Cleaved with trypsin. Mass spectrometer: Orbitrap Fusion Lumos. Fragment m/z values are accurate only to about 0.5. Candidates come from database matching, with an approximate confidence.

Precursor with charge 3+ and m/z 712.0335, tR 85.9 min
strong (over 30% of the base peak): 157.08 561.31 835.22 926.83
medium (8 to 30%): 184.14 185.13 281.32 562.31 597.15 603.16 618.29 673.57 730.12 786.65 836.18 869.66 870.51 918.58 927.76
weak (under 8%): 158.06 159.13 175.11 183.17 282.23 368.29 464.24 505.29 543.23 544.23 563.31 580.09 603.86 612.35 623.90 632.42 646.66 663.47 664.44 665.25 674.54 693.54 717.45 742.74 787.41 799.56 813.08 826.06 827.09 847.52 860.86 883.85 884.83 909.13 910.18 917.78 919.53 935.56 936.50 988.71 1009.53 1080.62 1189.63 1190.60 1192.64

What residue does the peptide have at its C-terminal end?
It is arginine (R).

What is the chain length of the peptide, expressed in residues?
The peptide is 20 residues long.

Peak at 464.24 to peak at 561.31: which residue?
The residue matching the gap of 97.07 is proline (P), residue mass 97.05.

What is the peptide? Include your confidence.
1) AINS(ph)PIIRPSSSNGVPTTSR, probability 99%

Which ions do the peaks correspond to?
  157.08 a2 or y1-H2O
  175.11 y1
  185.13 b2
  281.32 y5^2 or b3-H2O
  368.29 b4-H3PO4
  464.24 y4
  543.23 y5-H2O
  544.23 y5-NH3
  561.31 y5
  562.31 y5 M+1
  603.16 b12-H3PO4^2
  618.29 y18-H3PO4^3
  673.57 y13^2
  717.45 y7
  730.12 y14^2
  786.65 y15^2
  835.22 y16^2
  847.52 b8-H3PO4
  869.66 y17-H3PO4^2
  918.58 y9 or y17^2
  926.83 y18-H3PO4^2
  1189.63 y12